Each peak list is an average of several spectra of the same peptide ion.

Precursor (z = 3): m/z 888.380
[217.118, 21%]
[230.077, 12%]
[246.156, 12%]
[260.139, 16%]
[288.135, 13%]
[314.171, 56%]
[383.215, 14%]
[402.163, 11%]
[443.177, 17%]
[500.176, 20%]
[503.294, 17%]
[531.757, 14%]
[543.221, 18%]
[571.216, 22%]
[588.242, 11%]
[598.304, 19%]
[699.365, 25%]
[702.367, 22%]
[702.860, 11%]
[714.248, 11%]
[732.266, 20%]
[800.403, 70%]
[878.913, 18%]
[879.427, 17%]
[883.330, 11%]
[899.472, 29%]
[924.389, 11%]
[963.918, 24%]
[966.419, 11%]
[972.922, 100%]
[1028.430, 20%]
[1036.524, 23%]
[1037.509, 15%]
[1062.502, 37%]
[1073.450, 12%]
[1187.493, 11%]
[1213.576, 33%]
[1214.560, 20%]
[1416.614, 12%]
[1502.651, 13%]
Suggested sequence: WTDNAEPTEDSSDY[Oxidation]HVTTSQHAR
Reliability: 0.90
Alternative assignments: none
Mods: oxidation on Y14
Calculated mass: 2662.1168 Da
Protein's organism: Escherichia coli
Peak assignments:
* 246.156 = y2
* 260.139 = a2
* 288.135 = b2
* 383.215 = y3
* 402.163 = TDNA internal
* 443.177 = PTED internal
* 500.176 = b4-NH3
* 571.216 = b5-NH3
* 588.242 = b5
* 598.304 = y5
* 699.365 = y6
* 800.403 = y7
* 899.472 = y8
* 1036.524 = y9

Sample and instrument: Biological source: Escherichia coli. The fragmentation method was HCD.